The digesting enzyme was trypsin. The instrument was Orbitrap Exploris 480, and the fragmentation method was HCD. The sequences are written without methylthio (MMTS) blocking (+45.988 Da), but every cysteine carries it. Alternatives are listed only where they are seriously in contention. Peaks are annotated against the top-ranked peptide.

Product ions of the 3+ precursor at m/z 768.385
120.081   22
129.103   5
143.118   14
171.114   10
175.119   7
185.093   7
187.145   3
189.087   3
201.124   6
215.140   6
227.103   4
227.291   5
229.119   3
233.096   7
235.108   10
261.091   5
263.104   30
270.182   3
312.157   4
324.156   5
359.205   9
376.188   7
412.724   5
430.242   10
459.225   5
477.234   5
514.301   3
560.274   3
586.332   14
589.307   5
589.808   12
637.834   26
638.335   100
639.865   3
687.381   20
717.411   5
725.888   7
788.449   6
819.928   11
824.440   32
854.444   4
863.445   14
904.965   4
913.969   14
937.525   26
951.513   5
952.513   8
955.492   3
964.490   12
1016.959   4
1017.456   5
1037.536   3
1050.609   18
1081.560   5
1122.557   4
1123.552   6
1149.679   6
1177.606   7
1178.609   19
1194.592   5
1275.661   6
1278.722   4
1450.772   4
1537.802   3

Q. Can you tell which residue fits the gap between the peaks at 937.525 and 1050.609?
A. The interval measures 113.084 and matches leucine or isoleucine (L/I), residue mass 113.084.

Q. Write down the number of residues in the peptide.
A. The peptide has 22 residues.

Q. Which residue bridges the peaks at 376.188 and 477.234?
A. Delta = 101.046; match: threonine (T) (residue mass 101.048).

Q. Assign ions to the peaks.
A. y1 +R = 175.12, y3 +PS = 359.21, y4 +A = 430.24, y6 +GV = 586.33, y7 +T = 687.38, y8 +H = 824.44, y8++ = 412.72, y9 +L = 937.53, y10 +I = 1050.61, y11 +V = 1149.68, y12 +E = 1278.72, y12++ = 639.87, y14 +GD = 1450.77, y14++ = 725.89, y15 +S = 1537.80, y16++ +T = 819.93, y17++ +S = 863.45, y18++ +T = 913.97, y19++ +T = 964.49, b2 +FD = 263.10, b3 +L = 376.19, b4 +T = 477.23, y17-H2O++ = 854.44, y18-H2O++ = 904.97, y19-H2O++ = 955.49, b4-H2O = 459.23, b5-H2O = 560.27, a2 = 235.11, internal-VA-CO = 143.12, internal-VA = 171.11, internal-PS = 185.09, internal-LT-CO = 187.15, internal-TS = 189.09, internal-DL-CO = 201.12, internal-LT = 215.14, internal-DL = 229.12, Imm-F = 120.08

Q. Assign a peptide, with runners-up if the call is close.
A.
1. FDLTTSTSGDEVILHTGVAPSR - strong

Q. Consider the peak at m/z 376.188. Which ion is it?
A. m/z 376.188 corresponds to b3, i.e. the first 3 residues (FDL), charge 1+.

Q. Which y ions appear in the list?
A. y1, y3, y4, y6, y7, y8, y9, y10, y11, y12, y14, y15, y16, y17, y18 and y19.